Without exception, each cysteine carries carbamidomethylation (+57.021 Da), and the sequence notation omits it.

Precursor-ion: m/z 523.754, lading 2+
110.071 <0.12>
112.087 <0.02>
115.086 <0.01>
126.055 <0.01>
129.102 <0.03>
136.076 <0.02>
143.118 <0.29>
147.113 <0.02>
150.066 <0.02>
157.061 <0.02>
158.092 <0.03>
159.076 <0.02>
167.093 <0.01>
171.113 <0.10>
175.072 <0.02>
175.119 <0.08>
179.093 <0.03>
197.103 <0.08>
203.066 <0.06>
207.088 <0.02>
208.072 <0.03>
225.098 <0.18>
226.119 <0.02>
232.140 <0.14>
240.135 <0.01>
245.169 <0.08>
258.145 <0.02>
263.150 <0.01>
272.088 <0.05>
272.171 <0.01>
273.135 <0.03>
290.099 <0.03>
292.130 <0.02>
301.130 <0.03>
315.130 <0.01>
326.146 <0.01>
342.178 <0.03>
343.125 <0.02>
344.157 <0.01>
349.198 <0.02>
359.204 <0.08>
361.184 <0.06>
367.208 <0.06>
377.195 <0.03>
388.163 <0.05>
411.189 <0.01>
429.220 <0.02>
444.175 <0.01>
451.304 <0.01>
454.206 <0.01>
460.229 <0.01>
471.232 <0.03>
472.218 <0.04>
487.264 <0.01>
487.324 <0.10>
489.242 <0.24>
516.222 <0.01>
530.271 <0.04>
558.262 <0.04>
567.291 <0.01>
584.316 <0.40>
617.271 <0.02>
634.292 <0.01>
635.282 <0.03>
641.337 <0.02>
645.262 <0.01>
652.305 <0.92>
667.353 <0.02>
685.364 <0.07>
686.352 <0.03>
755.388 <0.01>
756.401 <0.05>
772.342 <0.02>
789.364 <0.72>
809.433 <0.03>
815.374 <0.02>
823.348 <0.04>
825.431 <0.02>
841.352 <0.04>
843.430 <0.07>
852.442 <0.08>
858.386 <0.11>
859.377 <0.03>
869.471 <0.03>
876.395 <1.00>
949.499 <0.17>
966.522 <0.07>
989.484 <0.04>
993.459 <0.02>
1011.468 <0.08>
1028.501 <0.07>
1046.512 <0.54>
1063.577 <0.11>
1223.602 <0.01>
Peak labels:
175.119: y1 +R
232.140: y2 +G
361.184: y3 +E
489.242: y4 +Q
652.305: y5 +Y
789.364: y6 +H
876.395: y7 +S
989.484: y8 +I
171.113: b2 +GI
258.145: b3 +S
558.262: b5 +HY
815.374: b7 +QE
158.092: y1-17
344.157: y3-17
471.232: y4-18
472.218: y4-17
634.292: y5-18
635.282: y5-17
772.342: y6-17
858.386: y7-18
859.377: y7-17
240.135: b3-18
377.195: b4-18
143.118: a2
530.271: a5
197.103: SH-28 internal
207.088: SH-18 internal
225.098: SH internal
273.135: HY-28 internal
292.130: YQ internal
301.130: HY internal
315.130: QEG internal
388.163: SHY internal
516.222: SHYQ internal
110.071: Imm-H
112.087: Imm-R-17
136.076: Imm-Y
Candidate sequences:
#1 GISHYQEGR	0.99
Modified residues: none | Bond coverage: 8 of 8 | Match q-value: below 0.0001

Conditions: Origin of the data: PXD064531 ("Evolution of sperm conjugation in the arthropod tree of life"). The sample: organism: Cuerna striata; material: spermatostyles (pooled from several males); extract: SDS-PAGE gel slice, in-gel tryptic digest; fraction: gel slice 3. Protease: trypsin. Which instrument? Orbitrap Fusion Lumos.